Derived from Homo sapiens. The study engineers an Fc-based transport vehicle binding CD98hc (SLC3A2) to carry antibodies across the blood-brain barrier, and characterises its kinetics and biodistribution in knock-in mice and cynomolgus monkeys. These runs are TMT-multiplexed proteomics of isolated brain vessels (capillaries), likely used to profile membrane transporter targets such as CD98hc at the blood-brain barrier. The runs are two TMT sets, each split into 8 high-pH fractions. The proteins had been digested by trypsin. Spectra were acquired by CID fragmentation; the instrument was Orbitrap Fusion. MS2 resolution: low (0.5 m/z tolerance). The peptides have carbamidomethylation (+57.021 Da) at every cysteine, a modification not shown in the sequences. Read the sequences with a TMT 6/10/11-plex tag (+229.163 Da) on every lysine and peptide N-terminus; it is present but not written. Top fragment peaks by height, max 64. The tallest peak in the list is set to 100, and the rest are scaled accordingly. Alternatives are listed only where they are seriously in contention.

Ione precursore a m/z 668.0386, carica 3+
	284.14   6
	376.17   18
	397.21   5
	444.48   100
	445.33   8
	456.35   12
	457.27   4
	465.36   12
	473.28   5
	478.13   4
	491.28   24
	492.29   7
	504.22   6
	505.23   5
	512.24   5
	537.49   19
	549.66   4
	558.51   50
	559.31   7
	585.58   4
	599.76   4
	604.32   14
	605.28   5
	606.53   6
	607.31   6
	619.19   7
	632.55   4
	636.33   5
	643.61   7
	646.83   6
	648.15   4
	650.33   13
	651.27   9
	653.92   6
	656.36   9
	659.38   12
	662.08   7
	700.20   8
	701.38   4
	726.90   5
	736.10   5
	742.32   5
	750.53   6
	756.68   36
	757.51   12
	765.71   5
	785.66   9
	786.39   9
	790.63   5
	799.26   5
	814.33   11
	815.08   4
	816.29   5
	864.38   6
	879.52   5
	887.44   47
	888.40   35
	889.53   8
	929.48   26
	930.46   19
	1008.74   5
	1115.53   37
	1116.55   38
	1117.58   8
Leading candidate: EQVETLWPWIDK (prob. 99%)
Monoisotopic mass: 2001.0977 Da
Matched intensity: 56%
Bonds covered: 6 of 11
Organism: Homo sapiens
Measured neutral mass: 2001.094 Da
Fragment matches: y1+ (376.17), y5++ (444.48), b6-H2O++ (456.35), b6++ (465.36), y2-H2O+ (473.28), y2+ (491.28), y2+ isotope (492.29), y6++ (537.49), b7++ (558.51), y3+ (604.32), y3+ isotope (605.28), b10++ (756.68), b11++ (814.33), b5+ (816.29), y5+ (887.44), b6+ (929.48), b6+ isotope (930.46), b7+ (1115.53)